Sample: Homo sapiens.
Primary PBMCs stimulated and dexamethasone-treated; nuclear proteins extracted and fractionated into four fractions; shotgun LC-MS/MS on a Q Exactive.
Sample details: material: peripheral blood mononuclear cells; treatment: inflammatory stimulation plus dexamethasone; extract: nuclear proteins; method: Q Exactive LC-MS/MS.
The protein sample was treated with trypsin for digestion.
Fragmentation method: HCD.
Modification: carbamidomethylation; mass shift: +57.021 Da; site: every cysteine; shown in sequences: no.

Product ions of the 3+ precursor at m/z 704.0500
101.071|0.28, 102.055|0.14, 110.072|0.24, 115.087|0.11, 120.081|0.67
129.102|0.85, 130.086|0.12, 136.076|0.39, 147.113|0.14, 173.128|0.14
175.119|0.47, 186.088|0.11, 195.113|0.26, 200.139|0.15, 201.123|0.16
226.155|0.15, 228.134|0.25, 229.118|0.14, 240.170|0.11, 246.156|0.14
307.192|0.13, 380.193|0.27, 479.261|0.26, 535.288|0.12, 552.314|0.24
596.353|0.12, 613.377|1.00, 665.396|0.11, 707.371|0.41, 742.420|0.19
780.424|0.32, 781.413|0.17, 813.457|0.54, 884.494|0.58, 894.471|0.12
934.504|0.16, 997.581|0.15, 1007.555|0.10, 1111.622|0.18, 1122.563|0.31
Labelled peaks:
y1 +R	175.119
y5	613.377
y5^2+	307.192
y6 +E	742.420
y7 +A	813.457
y8 +A	884.494
y9 +L	997.581
y10 +N	1111.622
y5-NH3	596.353
Q immonium	101.071
E immonium	102.055
Interpretation: [Acetyl]-M[Oxidation]IAGQVLDINLAAEPKVNR [fairly confident]
Modified residues: acetylation on the N-terminus and oxidation on M1
Theoretical neutral mass: 2109.1252 Da
Backbone bonds with an ion: 7 of 18
Protein's organism: Homo sapiens
Observed mass: 2109.128 Da